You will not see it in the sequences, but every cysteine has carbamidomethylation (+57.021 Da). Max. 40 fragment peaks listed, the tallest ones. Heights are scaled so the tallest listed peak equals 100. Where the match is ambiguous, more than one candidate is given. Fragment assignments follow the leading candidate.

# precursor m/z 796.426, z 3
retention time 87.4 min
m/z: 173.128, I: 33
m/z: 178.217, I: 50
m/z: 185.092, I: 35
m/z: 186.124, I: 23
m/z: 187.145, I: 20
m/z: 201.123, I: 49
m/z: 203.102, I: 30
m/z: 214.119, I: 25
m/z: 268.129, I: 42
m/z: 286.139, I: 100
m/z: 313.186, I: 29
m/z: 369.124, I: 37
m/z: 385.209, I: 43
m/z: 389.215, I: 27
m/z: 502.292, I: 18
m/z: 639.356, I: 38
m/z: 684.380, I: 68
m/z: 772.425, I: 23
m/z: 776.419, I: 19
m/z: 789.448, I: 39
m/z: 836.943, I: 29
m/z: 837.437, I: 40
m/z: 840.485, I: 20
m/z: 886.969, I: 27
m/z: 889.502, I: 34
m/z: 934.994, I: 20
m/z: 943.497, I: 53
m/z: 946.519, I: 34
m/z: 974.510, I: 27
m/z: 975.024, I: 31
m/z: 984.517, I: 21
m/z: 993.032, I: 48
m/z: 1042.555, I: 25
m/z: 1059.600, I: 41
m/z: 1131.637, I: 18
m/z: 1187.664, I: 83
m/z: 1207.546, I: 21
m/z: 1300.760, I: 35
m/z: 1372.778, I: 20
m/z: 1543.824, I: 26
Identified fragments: y3 = 389.22, y5 = 639.36, y6 = 776.42, y7 = 889.50, y9 = 1059.60, y11 = 1187.66, y12 = 1300.76, y15 = 1543.82, y15++ = 772.43, y16++ = 836.94, y19++ = 993.03, y20++ = 1042.56, b2 = 203.10, b5 = 502.29, b19++ = 943.50, y19-NH3++ = 984.52, b2-H2O = 185.09, b3-H2O = 286.14, b4-H2O = 385.21, b19-NH3++ = 934.99, TV-CO internal = 173.13, VN-CO internal = 186.12, TV internal = 201.12, VN internal = 214.12, VVN internal = 313.19
Rank 1: TTTVVNVEGDALGAGILHHLNQK
How sure: 0.99
Close rivals: none
Molecular formula: C103H171N31O34
Intensity explained: 65%
Backbone bonds with an ion: 14 of 22
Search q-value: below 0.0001
Taxon: Homo sapiens
Order taken from the database: N6-V7, G9-A11, G13-A14, G15-I16, N21-K23

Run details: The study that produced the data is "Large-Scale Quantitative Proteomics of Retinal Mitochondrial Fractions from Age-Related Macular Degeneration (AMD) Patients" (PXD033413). Sample organism: Homo sapiens. Experimental condition: material: retinal pigment epithelium, organelle-enriched fraction; clinical group: no AMD (Minnesota Grading System stage 1). Peptides were generated by digestion with trypsin. Run on Orbitrap Fusion Lumos.